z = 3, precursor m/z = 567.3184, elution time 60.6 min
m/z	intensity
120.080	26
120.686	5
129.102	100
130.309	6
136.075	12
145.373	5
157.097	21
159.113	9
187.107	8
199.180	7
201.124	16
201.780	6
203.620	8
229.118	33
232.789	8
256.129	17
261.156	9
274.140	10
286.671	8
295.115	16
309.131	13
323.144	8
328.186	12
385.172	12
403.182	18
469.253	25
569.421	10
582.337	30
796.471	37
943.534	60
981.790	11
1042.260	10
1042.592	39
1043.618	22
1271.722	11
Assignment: GVSSVEVVFTILHAGGK (fairly high)
Modifications: none
Elemental formula: C77H126N20O23
Theoretical neutral mass: 1698.9305 Da
Precursor error: +1.7 ppm
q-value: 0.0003
Source protein: DNA gyrase subunit B (gyrB, B0MGR6)
Location: 90-106
Organism: Anaerostipes caccae
Measured neutral mass: 1698.933 Da
Fragment assignments: F immonium 120.080; a2 129.102; b2 157.097; y2-NH3 187.107; VE-CO internal 201.124; VE internal 229.118; VSS-H2O internal 256.129; y3 261.156; VSS internal 274.140; HAGG internal 323.144; VEV internal 328.186; SSVE internal 403.182; y5 469.253; y6 582.337; y8 796.471; y9 943.534; y10 1042.592

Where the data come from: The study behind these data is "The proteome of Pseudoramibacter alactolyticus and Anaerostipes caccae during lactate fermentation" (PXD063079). The study covers Anaerostipes caccae and Pseudoramibacter alactolyticus. Sample details: material: cells; time: mid-exponential phase. Peptides were generated by digestion with trypsin. Measured on Q Exactive (HCD).